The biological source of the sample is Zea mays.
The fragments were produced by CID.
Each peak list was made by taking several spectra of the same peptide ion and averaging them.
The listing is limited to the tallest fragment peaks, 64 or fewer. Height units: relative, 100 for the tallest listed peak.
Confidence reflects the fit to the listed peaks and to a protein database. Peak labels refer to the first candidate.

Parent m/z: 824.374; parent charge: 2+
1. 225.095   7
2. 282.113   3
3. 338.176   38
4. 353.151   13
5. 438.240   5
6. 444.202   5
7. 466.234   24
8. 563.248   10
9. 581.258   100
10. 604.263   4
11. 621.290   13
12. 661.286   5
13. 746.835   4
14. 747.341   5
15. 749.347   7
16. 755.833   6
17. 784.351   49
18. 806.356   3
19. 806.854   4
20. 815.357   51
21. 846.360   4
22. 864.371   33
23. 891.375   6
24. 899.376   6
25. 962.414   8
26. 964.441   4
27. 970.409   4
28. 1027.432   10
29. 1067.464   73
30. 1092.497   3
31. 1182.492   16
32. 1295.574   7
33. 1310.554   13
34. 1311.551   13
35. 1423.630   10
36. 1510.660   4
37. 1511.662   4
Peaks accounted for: 338.18 (y2), 621.29 (y5), 784.35 (y6), 899.38 (y7), 970.41 (y8), 1067.46 (y9), 1182.49 (y10), 1295.57 (y11), 1423.63 (y13), 1510.66 (y14), 755.83 (y14++), 225.10 (b2), 282.11 (b3), 353.15 (b4), 466.23 (b5), 581.26 (b6), 749.35 (b8), 864.37 (b9), 1027.43 (b10), 1310.55 (b13), 604.26 (y5-NH3), 563.25 (b6-H2O), 846.36 (b9-H2O), 438.24 (a5), 815.36 (precursor-H2O++), 1311.55 (b13 isotope), 1511.66 (y14 isotope)
Assignment: HSGALDPADYPADYR (0.99)
Elemental formula: C72H102N20O25
Intensity explained: 92%
From protein: DIMBOA UDP-glucosyltransferase BX9 (BX9, B4G072)
Residues: 46-60
Species: Zea mays
Residues whose order the peaks leave open: P11-D13, Y14-R15